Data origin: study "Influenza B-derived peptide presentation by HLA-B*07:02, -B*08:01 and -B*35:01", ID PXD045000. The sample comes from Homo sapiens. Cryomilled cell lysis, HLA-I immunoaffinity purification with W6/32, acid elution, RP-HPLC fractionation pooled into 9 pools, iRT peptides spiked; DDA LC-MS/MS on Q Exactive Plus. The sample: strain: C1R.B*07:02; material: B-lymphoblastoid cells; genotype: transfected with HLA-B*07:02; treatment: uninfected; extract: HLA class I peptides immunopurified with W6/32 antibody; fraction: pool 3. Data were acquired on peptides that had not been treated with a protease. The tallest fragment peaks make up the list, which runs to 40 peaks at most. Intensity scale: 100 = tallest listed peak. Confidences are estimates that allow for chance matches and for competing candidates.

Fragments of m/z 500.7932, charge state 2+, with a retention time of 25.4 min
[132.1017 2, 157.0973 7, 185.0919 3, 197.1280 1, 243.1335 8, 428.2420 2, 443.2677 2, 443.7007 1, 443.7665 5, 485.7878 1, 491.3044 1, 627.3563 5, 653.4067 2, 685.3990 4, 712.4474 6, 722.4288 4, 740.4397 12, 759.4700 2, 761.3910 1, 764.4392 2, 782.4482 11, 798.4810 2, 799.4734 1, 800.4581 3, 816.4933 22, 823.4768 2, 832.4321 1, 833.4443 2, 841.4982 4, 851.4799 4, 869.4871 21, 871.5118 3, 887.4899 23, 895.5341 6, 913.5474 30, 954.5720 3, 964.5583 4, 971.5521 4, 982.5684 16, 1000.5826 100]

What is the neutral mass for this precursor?
That works out to 999.572 Da: (m/z − 1.00728) × 2.

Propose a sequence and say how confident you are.
SPGTRKIEL 99%

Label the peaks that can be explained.
  132.1017 y1+
  157.0973 a2+
  185.0919 b2+
  243.1335 y2-H2O+
  627.3563 b6+
  653.4067 PGTRKI internal
  712.4474 a7+
  722.4288 b7-H2O+
  740.4397 b7+
  759.4700 y6+
  798.4810 y7-H2O+
  799.4734 y7-NH3+
  816.4933 y7+
  851.4799 b8-H2O+
  869.4871 b8+
  895.5341 y8-H2O+
  913.5474 y8+
  1000.5826 prec+

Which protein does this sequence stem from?
N(6)-adenosine-methyltransferase catalytic subunit METTL3 (METTL3, Q86U44), residues 525 to 533.

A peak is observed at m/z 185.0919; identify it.
Identity of m/z 185.0919: b2+ - the first 2 residues (SP), charge 1+.